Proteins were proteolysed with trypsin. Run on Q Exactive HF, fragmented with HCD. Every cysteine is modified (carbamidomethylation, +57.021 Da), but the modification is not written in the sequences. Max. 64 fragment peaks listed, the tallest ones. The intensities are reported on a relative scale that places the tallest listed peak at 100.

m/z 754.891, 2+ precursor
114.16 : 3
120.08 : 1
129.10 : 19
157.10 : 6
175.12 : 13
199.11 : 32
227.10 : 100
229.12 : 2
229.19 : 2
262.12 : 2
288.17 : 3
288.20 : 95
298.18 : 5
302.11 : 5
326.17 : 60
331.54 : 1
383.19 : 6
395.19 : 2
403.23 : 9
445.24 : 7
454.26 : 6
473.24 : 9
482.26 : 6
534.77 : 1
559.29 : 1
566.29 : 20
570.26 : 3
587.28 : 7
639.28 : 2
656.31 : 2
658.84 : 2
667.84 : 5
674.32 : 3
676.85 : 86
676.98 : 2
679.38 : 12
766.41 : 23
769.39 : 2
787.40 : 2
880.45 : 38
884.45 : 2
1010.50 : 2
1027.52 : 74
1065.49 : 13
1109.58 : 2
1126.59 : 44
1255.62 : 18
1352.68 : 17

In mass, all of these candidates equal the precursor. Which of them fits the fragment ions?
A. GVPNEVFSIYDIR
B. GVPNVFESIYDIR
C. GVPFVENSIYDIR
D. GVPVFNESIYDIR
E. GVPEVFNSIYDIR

Choice E, GVPEVFNSIYDIR. Ion types: b and y; matched: 10 for A, 10 for B, 11 for C, 10 for D and 14 for E.

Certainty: 99%
What each peak is:
120.08,immonium F
129.10,a2
157.10,b2
175.12,y1
199.11,int. PE-CO
227.10,int. PE
229.12,int. EV
262.12,int. FN
288.20,y2
326.17,int. VPE
383.19,b4
403.23,y3
454.26,a5
473.24,int. PEVF
482.26,b5
566.29,y4
587.28,int. PEVFN
667.84,y11-H2O++
676.85,y11++
679.38,y5
766.41,y6
880.45,y7
1010.50,y8-NH3
1027.52,y8
1126.59,y9
1352.68,y11